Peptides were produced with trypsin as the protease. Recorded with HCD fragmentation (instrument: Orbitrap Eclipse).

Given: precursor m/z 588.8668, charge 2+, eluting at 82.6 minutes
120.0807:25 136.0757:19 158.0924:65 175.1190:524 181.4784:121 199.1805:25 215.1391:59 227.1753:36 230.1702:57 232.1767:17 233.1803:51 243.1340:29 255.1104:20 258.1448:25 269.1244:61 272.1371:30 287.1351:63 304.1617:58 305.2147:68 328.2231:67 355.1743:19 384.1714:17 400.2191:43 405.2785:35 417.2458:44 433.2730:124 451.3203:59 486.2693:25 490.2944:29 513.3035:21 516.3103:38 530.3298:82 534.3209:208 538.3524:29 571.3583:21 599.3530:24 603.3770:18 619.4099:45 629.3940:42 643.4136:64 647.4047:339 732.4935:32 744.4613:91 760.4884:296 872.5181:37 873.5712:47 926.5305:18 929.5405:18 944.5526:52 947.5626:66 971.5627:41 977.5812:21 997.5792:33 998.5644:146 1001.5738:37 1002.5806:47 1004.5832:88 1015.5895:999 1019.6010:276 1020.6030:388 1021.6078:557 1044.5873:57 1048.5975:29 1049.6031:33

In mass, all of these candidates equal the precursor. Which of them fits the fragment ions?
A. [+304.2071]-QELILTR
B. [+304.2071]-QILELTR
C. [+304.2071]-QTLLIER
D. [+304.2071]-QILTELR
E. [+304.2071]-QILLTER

[+304.2071]-QTLLIER, choice C. In terms of matched b and y ions, the counts are 3 for A, 3 for B, 11 for C, 5 for D and 5 for E.

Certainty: 0.85
Other possibilities: [+304.2071]-QTLILER (0.15)
Fragment ions (best match): y1 +R 175.12 | y2 +E 304.16 | y3 +I 417.25 | y4 +L 530.33 | y5 +L 643.41 | y6 +T 744.46 | b1 +[+304.2071]-Q 433.27 | b2 +T 534.32 | b3 +L 647.40 | b4 +L 760.49 | b5 +I 873.57 | y1-NH3 158.09 | y2-NH3 287.14 | y3-NH3 400.22 | y4-NH3 513.30 | b2-H2O 516.31 | b3-H2O 629.39 | a1 405.28 | a3 619.41 | a4 732.49 | internal TLL 328.22 | cleaved tag 305.21